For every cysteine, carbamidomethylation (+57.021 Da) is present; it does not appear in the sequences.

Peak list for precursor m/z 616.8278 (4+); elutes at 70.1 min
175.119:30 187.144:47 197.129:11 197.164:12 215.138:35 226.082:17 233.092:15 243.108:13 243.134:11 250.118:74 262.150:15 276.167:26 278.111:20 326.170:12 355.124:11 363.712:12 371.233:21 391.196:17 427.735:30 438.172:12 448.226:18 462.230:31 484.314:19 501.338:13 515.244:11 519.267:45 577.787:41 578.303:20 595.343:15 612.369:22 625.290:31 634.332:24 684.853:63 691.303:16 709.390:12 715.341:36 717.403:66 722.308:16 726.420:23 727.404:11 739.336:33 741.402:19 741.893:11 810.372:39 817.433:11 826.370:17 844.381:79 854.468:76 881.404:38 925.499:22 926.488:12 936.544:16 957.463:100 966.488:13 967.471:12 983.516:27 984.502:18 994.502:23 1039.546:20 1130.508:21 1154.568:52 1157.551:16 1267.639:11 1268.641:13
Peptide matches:
- KIELQNQEITIDNAHVVAWSR: 99%
Share of listed intensity explained: 50%
Cleavages seen: 16 of 20
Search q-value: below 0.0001
Protein: HTH DNA-binding protein (SMU_329, Q8DVY0)
Protein positions: 162-182
Species: Streptococcus mutans
Observed mass: 2463.282 Da
Fragment annotation:
175.119 30 y1
187.144 47 internal IT-CO
197.129 11 internal IT-H2O
197.164 12 ?
215.138 35 internal IT
226.082 17 ?
233.092 15 ?
243.108 13 internal QN
243.134 11 internal IE
250.118 74 ?
262.150 15 y2
276.167 26 ?
278.111 20 ?
326.170 12 ?
355.124 11 ?
363.712 12 b6++
371.233 21 b3
391.196 17 ?
427.735 30 b7++
438.172 12 internal DNAH
448.226 18 y3
462.230 31 ?
484.314 19 b4
501.338 13 ?
515.244 11 ?
519.267 45 y4
577.787 41 y10++
578.303 20 ?
595.343 15 b5-NH3
612.369 22 b5
625.290 31 ?
634.332 24 y11++
684.853 63 y12++
691.303 16 ?
709.390 12 b6-NH3
715.341 36 ?
717.403 66 y6
722.308 16 ?
726.420 23 b6
727.404 11 ?
739.336 33 ?
741.402 19 y13++
741.893 11 ?
810.372 39 ?
817.433 11 ?
826.370 17 ?
844.381 79 ?
854.468 76 b7
881.404 38 ?
925.499 22 y8
926.488 12 ?
936.544 16 ?
957.463 100 ?
966.488 13 b8-NH3
967.471 12 ?
983.516 27 b8
984.502 18 ?
994.502 23 ?
1039.546 20 y9
1130.508 21 ?
1154.568 52 y10
1157.551 16 ?
1267.639 11 y11
1268.641 13 y11 isotope

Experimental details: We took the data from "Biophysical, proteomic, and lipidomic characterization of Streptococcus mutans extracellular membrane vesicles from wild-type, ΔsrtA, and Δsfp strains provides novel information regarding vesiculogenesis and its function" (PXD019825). The biological material was derived from Streptococcus mutans serotype C. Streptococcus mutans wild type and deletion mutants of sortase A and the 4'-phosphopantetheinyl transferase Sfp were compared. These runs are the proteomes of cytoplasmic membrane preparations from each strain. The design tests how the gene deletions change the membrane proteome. Experimental condition: material: cytoplasmic membrane; medium: Terleckyj defined medium; genotype: srtA deletion. The enzyme used for digestion was trypsin. These spectra were measured on Q Exactive HF.